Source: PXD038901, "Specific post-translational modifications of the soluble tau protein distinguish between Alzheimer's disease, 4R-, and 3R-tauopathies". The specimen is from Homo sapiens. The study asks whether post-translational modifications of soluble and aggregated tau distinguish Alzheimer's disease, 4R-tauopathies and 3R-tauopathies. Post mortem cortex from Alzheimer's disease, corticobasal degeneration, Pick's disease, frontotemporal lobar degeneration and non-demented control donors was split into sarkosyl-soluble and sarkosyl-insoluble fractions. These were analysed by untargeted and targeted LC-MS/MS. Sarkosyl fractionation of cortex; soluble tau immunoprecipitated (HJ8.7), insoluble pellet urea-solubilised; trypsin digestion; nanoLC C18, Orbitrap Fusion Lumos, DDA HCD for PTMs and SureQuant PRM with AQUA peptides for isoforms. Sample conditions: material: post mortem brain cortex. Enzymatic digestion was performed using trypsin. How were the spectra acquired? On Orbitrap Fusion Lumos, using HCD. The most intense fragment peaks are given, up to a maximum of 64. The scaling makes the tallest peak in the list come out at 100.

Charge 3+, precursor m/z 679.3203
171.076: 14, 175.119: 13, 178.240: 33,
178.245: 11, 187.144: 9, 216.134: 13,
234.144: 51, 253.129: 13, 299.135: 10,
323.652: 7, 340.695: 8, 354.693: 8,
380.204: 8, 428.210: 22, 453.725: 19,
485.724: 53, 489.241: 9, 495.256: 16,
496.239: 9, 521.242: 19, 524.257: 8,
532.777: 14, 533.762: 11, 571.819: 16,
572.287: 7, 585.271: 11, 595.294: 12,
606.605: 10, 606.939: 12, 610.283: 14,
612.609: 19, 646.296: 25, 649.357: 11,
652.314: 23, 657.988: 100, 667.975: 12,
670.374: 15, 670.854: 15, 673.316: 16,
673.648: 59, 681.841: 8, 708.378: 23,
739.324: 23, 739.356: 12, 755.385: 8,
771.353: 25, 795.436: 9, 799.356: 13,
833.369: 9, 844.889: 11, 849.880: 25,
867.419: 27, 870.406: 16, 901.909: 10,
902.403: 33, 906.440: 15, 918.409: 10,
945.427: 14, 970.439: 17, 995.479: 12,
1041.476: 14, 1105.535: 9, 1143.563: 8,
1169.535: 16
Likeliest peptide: HRTEALM[Oxidation]DAQKEDFNSK - 99%
Mods: oxidation on M7; Calculated monoisotopic mass: 2034.9429 Da; Error: -1.9 ppm; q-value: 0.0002; Neutral mass: 2034.939 Da
Interpreted peaks: y(2)-H2O at 216.134, y(2) at 234.144, b(6)²⁺ at 354.693, b(7)²⁺ at 428.210, b(8)²⁺ at 485.724, y(8)-H2O²⁺ at 489.241, y(4) at 495.256, b(9)²⁺ at 521.242, b(4) at 524.257, y(9)²⁺ at 533.762, b(10)²⁺ at 585.271, b(5) at 595.294, y(5) at 610.283, precursor-CH4SO³⁺ at 657.988, precursor-H2O³⁺ at 673.316, precursor-NH3³⁺ at 673.648, b(6) at 708.378, y(6) at 739.324, b(13)²⁺ at 771.353, b(14)²⁺ at 844.889, y(7) at 867.419, b(15)²⁺ at 901.909, b(8)-CH4SO at 906.440, b(16)²⁺ at 945.427, b(8) at 970.439, y(8) at 995.479, b(9) at 1041.476, b(10)-CH4SO at 1105.535, b(10) at 1169.535